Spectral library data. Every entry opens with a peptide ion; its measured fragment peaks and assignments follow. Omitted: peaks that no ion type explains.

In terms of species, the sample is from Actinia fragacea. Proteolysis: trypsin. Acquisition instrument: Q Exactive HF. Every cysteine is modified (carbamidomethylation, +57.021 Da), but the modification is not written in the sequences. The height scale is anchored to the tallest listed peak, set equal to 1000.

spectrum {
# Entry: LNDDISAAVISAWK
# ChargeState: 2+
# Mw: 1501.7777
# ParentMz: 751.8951
Mass	Relative intensity	label
1389.698	59	y(13)
1275.655	285	y(12)
1160.627	146	y(11)
1045.604	197	y(10)
932.516	1000	y(9)
845.484	294	y(8)
774.448	276	y(7)
703.410	176	y(6)
604.343	259	y(5)
491.259	429	y(4)
458.187	460	b(4)
441.160	260	b(4)-NH3
430.191	42	a(4)
404.228	101	y(3)
345.103	308	int NDD
344.143	44	int DDI
343.160	169	b(3)
333.191	204	y(2)
329.181	110	int SAAV
326.134	94	b(3)-NH3
230.112	90	int SAA
230.076	215	int ND
228.133	400	b(2)
211.107	157	b(2)-NH3
201.122	58	int IS
200.139	111	a(2)
183.112	208	int IS-H2O
159.091	267	W immonium
147.112	146	y(1)
130.086	65	y(1)-NH3
129.102	78	y(1)-H2O
}
Assignment confidence: near certain

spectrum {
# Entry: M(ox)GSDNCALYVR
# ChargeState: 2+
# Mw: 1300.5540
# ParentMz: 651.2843
Mass	Relative intensity	label
1154.523	667	y(10)
1097.503	472	y(9)
1010.474	639	y(8)
895.446	721	y(7)
781.404	550	y(6)
621.369	634	y(5)
619.284	248	prec-CH4SO++
550.332	608	y(4)
437.250	1000	y(3)
343.125	195	b(4)-CH4SO
274.187	472	y(2)
205.064	560	b(2)
177.069	311	a(2)
175.118	887	y(1)
141.065	242	b(2)-CH4SO
136.075	635	Y immonium
133.043	581	C(cam) immonium
}
Assignment confidence: near certain

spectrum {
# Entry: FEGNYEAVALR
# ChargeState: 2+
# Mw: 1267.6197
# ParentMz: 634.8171
Mass	Relative intensity	label
1121.555	118	y(10)
992.513	735	y(9)
975.482	70	y(9)-NH3
935.500	106	y(8)
821.451	245	y(7)
658.386	356	y(6)
529.344	360	y(5)
458.306	110	y(4)
359.238	141	y(3)
334.139	67	b(3)
277.117	309	b(2)
249.123	568	a(2)
185.128	86	int AL
175.118	250	y(1)
157.133	83	int AL-CO
136.075	267	Y immonium
120.081	1000	F immonium
102.055	185	E immonium
}
Assignment confidence: near certain

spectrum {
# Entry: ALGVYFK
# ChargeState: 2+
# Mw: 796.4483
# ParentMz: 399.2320
Mass	Relative intensity	label
726.415	62	y(6)
613.332	659	y(5)
556.310	52	y(4)
467.227	25	int GVYF
457.243	242	y(3)
439.233	32	y(3)-H2O
320.159	270	int GVY
311.138	30	int YF
294.180	370	y(2)
283.143	91	int YF-CO
276.170	56	y(2)-H2O
270.180	17	int LGV
263.138	20	int VY
242.149	43	b(3)
185.128	165	b(2)
171.112	33	int LG
157.133	1000	a(2)
157.097	26	int GV
147.112	217	y(1)
143.117	60	int LG-CO
136.075	340	Y immonium
130.086	93	y(1)-NH3
129.102	230	y(1)-H2O
120.081	156	F immonium
}
Assignment confidence: near certain

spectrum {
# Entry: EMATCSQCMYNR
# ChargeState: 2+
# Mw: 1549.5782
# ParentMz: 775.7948
Mass	Relative intensity	label
1290.497	498	y(10)
1219.461	664	y(9)
1118.414	678	y(8)
958.384	1000	y(7)
871.347	249	y(6)
743.291	568	y(5)
452.223	337	y(3)
415.163	243	b(4)-H2O
332.129	209	b(3)
289.161	185	y(2)
261.089	467	b(2)
233.095	343	a(2)
175.118	894	y(1)
133.042	280	C(cam) immonium
}
Assignment confidence: near certain